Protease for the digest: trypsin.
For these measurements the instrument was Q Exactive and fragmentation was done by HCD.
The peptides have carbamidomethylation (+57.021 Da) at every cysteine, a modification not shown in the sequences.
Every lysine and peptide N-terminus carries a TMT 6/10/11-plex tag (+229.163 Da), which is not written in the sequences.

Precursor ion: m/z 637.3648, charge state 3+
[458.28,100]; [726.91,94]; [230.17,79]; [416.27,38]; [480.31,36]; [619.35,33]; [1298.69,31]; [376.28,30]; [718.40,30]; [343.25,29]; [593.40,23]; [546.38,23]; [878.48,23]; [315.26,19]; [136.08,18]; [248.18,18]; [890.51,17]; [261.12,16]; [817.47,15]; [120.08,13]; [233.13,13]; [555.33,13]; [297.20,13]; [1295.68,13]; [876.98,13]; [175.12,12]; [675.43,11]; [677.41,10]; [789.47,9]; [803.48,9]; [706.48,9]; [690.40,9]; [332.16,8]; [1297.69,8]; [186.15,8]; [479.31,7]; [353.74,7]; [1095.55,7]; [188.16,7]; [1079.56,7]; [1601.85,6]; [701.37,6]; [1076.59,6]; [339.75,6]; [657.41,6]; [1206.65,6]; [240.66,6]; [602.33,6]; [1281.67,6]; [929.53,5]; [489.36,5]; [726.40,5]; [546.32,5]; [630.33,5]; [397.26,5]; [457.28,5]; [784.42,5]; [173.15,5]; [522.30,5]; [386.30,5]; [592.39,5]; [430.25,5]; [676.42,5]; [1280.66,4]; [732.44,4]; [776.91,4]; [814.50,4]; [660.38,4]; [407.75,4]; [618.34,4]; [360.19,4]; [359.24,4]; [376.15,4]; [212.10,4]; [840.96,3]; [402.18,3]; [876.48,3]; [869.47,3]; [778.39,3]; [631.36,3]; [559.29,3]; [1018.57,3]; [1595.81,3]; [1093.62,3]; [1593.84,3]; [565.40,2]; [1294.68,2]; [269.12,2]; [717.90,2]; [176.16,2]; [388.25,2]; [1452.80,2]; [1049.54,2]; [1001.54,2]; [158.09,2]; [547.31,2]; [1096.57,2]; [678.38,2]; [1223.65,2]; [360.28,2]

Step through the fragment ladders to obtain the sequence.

The uncharged mass of the precursor at m/z 637.3648 (3+) is 1909.073 Da.

y series, C-terminal residue first, counted from water plus a proton (19.018):
y1 376.28: +357.26 = K(+229.16)
y2 489.36: +113.08 = L/I
y3 546.38: +57.02 = G
y4 675.43: +129.05 = E
y 1093.62: +418.19 = residues left unassigned
y 1452.80: +359.18 = residues left unassigned
Delta (MH+ - last y): 457.28 = tentatively D + L/I, or E + V, after taking off the terminal +229.16, order unknown

Reading the b ions from the N-terminus, with a proton (1.007) as the start:
b1 343.25: +342.24 = L/I with the terminal +229.16
b2 458.28: +115.03 = D
b3 555.33: +97.05 = P
b4 718.40: +163.07 = Y
b5 817.47: +99.07 = V
b7 1079.56: +262.09 = tentatively D + F, or M + M, order unknown

Between the cleavages of b 1079.56 and y 675.43, by the precursor mass: 156.10 = R

From these steps alone: LDPYV[gap 262.09]REGLK. L is written for L/I.

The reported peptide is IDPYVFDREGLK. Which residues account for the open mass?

FD weighs 262.095, for the gap of 262.09.
Its calculated mass is 1909.071 Da, and the precursor gives 1909.073.

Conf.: 0.99
Peak assignments: 120.08 [immonium F], 136.08 [immonium Y], 230.17 [intact tag], 233.13 [internal PY-CO], 261.12 [internal PY], 315.26 [a1], 343.25 [b1], 360.19 [internal PYV], 376.15 [internal DPY], 376.28 [y1], 407.75 [y5-NH3++], 416.27 [y5++], 458.28 [b2], 489.36 [y2], 546.38 [y3], 547.31 [y7++], 555.33 [b3], 618.34 [b8++], 631.36 [parent-H2O+++], 657.41 [y4-H2O], 675.43 [y4], 678.38 [y9++], 690.40 [a4], 717.90 [y10-H2O++], 718.40 [b4], 726.91 [y10++], 778.39 [internal PYVFDR], 784.42 [y11++], 789.47 [a5], 814.50 [y5-NH3], 817.47 [b5], 929.53 [y6-NH3], 1076.59 [y7-NH3], 1079.56 [b7], 1093.62 [y7], 1452.80 [y10]
Probably co-isolated: IHLISTQSAIPYALR/3 at m/z 638.04, with 175.12 [y1], 359.24 [y3], 480.31 [b2], 522.30 [y4], 593.40 [b3], 619.35 [y5], 706.48 [b4], 732.44 [y6], 803.48 [y7], 890.51 [y8], 1018.57 [y9], 1206.65 [y11]